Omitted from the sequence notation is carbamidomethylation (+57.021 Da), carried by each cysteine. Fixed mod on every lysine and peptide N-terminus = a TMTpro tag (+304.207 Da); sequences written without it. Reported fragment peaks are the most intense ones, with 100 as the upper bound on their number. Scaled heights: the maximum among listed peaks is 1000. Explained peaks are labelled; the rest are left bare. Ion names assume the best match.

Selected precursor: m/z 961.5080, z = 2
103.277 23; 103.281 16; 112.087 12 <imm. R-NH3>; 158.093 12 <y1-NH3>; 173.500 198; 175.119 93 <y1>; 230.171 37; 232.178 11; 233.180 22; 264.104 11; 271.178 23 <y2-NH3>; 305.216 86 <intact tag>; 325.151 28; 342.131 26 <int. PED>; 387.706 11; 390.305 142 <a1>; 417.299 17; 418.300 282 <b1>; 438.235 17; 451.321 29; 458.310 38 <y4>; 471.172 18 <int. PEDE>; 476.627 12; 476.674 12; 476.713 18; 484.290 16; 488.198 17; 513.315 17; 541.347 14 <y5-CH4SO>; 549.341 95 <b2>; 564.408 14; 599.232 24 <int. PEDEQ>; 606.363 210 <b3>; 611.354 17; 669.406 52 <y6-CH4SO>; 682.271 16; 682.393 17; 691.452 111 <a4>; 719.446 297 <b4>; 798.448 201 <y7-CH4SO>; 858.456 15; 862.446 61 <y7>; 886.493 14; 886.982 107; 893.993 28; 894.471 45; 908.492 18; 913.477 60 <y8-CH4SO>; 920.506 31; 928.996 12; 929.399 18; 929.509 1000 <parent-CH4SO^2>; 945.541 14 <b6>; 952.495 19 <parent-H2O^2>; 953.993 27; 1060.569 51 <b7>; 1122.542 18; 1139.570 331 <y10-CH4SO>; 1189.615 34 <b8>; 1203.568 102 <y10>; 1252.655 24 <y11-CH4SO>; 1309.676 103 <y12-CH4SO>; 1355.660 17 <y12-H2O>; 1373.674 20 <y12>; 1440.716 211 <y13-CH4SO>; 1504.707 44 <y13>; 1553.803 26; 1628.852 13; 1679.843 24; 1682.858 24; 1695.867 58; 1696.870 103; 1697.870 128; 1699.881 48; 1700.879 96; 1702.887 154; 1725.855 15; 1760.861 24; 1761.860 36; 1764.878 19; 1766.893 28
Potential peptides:
- IMGIPEDEQM(+15.99)GLLR	firm, 99%
Modifications: oxidation on M10 | Calculated mass: 1920.9974 Da | Precursor error: +2.1 ppm | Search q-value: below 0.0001 | Source protein: Myosin-9 (Myh9, Q8VDD5) | Neutral mass: 1921.001 Da | Order not shown by the fragments: P5-E6, Q9-M10, G11-L13

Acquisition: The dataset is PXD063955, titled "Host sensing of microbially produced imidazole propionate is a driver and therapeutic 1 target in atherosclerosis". The sample comes from Mus musculus. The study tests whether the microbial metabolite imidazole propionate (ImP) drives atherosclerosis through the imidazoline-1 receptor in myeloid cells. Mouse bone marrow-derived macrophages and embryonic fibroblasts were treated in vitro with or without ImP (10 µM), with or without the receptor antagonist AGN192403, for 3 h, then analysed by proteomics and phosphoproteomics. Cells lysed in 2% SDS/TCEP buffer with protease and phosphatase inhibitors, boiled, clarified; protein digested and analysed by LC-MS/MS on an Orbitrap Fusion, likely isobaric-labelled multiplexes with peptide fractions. Proteins were digested with trypsin. Instrument: Orbitrap Fusion (fragmentation by HCD).